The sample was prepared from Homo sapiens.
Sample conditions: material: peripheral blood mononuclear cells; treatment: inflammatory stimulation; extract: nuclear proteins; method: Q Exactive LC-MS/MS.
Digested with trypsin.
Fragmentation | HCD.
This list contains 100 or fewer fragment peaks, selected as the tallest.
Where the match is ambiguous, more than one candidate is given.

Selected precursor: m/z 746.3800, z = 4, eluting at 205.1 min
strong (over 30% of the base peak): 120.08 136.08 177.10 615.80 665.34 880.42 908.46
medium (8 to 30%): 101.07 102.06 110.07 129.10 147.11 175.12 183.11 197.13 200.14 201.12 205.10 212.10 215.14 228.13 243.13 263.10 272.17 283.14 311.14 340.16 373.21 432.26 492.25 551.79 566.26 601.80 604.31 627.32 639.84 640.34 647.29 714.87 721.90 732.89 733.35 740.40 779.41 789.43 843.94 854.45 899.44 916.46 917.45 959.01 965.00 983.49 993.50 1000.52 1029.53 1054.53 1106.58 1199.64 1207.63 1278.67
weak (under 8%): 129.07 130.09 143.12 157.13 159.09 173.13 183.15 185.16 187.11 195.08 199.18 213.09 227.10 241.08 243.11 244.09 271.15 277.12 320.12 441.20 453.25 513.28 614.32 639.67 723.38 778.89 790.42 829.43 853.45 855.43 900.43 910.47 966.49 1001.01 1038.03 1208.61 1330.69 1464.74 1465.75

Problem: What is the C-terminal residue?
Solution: R (arginine).

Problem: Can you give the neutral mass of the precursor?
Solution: In daltons, 2981.491, from (m/z − 1.00728) × 4.

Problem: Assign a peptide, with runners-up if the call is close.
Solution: NRLENLNEAIEEDIVQSVLRPTNC[Carbamidomethyl]R
Posterior probability: 0.99

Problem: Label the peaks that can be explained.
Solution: [(101.07, "immonium Q"), (102.06, "immonium E"), (175.12, "y_1"), (271.15, "b_2"), (492.25, "b_8^2"), (513.28, "b_4"), (551.79, "y_9^2"), (627.32, "b_5"), (647.29, "y_5"), (721.90, "y_12^2"), (723.38, "b_6-NH3"), (740.40, "b_6"), (779.41, "y_13^2"), (843.94, "y_14^2"), (854.45, "b_7"), (899.44, "y_7-NH3"), (908.46, "y_15^2"), (965.00, "y_16^2"), (983.49, "b_8"), (1000.52, "y_17^2"), (1054.53, "b_9"), (1208.61, "b_21-NH3^2")]

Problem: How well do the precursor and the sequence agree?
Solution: theoretical_mz=746.3820; error=-2.7 ppm.

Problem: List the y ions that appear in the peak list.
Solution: y1, y5, y9, y12, y13, y14, y15, y16 and y17.

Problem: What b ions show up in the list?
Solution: b2, b4, b5, b6, b7, b8 and b9.

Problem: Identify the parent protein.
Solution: Wings apart-like protein homolog (WAPL, Q7Z5K2), residues 270 to 294.